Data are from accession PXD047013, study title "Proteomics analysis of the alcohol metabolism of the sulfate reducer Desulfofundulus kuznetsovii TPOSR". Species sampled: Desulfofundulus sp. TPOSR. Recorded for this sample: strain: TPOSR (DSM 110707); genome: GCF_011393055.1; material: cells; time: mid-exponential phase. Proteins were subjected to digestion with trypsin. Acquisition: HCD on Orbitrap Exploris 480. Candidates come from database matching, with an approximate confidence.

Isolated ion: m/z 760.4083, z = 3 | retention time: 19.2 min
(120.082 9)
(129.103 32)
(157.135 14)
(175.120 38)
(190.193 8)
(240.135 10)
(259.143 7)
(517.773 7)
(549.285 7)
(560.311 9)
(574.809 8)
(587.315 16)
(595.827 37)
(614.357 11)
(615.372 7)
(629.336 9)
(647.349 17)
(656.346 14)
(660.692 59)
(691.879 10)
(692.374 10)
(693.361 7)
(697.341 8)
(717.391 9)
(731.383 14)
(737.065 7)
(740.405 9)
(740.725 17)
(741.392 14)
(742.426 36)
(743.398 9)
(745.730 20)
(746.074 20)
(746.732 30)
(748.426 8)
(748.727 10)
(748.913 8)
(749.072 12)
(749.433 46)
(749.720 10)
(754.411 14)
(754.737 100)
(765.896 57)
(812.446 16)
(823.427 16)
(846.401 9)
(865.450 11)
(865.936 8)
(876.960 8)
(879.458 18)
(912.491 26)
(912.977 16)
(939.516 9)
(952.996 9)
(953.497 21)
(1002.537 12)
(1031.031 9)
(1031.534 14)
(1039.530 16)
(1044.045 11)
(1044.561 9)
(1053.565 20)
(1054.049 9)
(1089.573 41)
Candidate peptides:
#1 ALDRAEQLHRPQDNIFVTR: very strong
Modifications: none
Elemental formula: C98H159N33O30
Monoisotopic mass: 2278.1931 Da
Bond coverage: 13 of 18
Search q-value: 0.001
From protein: NAD(P)-dependent iron-only hydrogenase catalytic subunit (SAMN02745219_02958, A0A1M6KRP4)
Position in protein: 531-549
Observed mass: 2278.203 Da
Residues the ladder does not order: A1-D3, P11-D13, N14-I15
Ion assignments: 120.082 imm(F); 157.135 a2; 175.120 y1; 259.143 y2-NH3; 517.773 b9 2+; 587.315 b10-NH3 2+; 595.827 b10 2+; 656.346 b6; 660.692 y16 3+; 691.879 y11 2+; 748.426 y12 2+; 749.433 y6; 754.411 parent-H2O 3+; 754.737 parent-NH3 3+; 765.896 b13 2+; 812.446 y13 2+; 876.960 y14 2+; 879.458 b15 2+; 912.491 y15 2+; 952.996 b16 2+; 1002.537 b17 2+; 1039.530 y17-NH3 2+; 1044.045 b18-H2O 2+; 1044.561 b18-NH3 2+; 1089.573 y9